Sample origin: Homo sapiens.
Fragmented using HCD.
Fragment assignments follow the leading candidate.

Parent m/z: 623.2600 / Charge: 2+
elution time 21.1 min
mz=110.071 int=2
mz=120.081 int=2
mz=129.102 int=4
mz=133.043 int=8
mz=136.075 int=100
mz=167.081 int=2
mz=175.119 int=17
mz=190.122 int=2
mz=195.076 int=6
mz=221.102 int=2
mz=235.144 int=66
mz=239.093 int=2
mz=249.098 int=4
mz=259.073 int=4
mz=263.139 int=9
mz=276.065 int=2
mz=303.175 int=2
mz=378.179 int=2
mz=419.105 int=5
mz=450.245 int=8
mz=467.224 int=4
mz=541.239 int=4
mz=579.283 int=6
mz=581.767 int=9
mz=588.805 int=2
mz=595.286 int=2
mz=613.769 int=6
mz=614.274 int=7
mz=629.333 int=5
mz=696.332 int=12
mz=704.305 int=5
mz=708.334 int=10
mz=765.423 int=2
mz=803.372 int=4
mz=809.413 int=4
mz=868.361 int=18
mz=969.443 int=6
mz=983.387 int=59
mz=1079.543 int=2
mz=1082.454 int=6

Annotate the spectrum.
m/z 175.119: y1
m/z 303.175: y2
m/z 450.245: y3
m/z 579.283: y4
m/z 708.334: y5
m/z 868.361: y6
m/z 983.387: y7
m/z 1082.454: y8
m/z 263.139: b2
m/z 235.144: a2
m/z 276.065: int(DC(cam))
m/z 120.081: imm(F)
m/z 133.043: imm(C(cam))
m/z 136.075: imm(Y)

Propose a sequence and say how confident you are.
{"YVDC(cam)EEFQR": "strong"}